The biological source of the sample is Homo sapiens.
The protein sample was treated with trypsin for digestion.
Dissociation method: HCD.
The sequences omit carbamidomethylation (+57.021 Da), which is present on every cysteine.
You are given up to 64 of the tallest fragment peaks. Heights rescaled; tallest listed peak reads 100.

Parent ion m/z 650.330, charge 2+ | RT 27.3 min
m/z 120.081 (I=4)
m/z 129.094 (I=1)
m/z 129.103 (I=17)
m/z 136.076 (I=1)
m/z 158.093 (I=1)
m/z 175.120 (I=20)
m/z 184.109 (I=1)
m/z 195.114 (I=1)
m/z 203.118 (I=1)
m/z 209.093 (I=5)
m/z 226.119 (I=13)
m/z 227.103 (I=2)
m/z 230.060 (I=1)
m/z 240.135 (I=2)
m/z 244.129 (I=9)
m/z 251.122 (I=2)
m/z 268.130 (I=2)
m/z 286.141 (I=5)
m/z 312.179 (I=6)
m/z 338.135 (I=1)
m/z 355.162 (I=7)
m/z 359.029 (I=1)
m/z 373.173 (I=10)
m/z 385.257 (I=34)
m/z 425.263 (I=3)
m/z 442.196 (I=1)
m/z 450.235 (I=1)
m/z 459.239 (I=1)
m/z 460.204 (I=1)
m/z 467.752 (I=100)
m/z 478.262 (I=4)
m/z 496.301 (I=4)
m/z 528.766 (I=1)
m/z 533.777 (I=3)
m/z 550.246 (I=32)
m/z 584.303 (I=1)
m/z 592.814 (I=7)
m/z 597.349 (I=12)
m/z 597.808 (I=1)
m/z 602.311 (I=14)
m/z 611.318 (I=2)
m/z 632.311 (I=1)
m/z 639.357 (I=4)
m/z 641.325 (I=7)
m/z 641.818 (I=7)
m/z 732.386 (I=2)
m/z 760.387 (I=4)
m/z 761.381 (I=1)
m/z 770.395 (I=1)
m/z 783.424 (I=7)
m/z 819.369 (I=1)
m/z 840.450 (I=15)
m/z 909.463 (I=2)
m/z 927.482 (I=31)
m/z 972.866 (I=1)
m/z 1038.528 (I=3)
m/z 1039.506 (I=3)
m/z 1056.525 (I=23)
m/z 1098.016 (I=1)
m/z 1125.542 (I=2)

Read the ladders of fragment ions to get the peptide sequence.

Precursor at m/z 650.330 and 2+, hence neutral mass 1298.645 Da.

Starting from water plus a proton (19.018), the y series reads from the C-terminus:
y1 175.120: +156.102 = R
y2 312.179: +137.059 = H
y3 425.263: +113.084 = L/I
y4 496.301: +71.038 = A
y5 597.349: +101.048 = T
y6 783.424: +186.075 = W
y7 840.450: +57.026 = G
y8 927.482: +87.032 = S
y9 1056.525: +129.043 = E
What remains between the final y ion and the whole peptide (MH+)? 243.13 = a gap consistent with D + K, or R + S

b series, read from the N-terminus, starting from a proton (1.007):
b2 244.129: +243.122 = a gap consistent with D + K, or R + S
b3 373.173: +129.044 = E
b4 460.204: +87.031 = S
b(n) 1125.542: +665.338 = an unassigned stretch
Step from the final b ion to the whole peptide (MH+ - H2O): 156.10 = R

That gives <gap 243.122>ESGWTALHR; these steps do not settle the rest. L stands for leucine or isoleucine, which have the same mass.

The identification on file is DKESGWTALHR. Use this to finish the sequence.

Gap 243.122 -> DK (243.122)
The peptide's calculated mass is 1298.637 Da.

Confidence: 99%
Ions assigned:
* 927.482 = y8
* 1056.525 = y9
* 175.120 = y1
* 840.450 = y7
* 226.119 = b2-H2O
* 597.349 = y5
* 373.173 = b3
* 244.129 = b2
* 355.162 = b3-H2O
* 641.818 = parent-NH3^2
* 592.814 = y10^2
* 641.325 = parent-H2O^2
* 783.424 = y6
* 312.179 = y2
* 496.301 = y4
* 425.263 = y3
* 1039.506 = y9-NH3
* 1125.542 = b10
* 227.103 = b2-NH3
* 460.204 = b4
* 158.093 = y1-NH3
* 528.766 = y9^2
* 584.303 = y10-NH3^2
* 442.196 = b4-H2O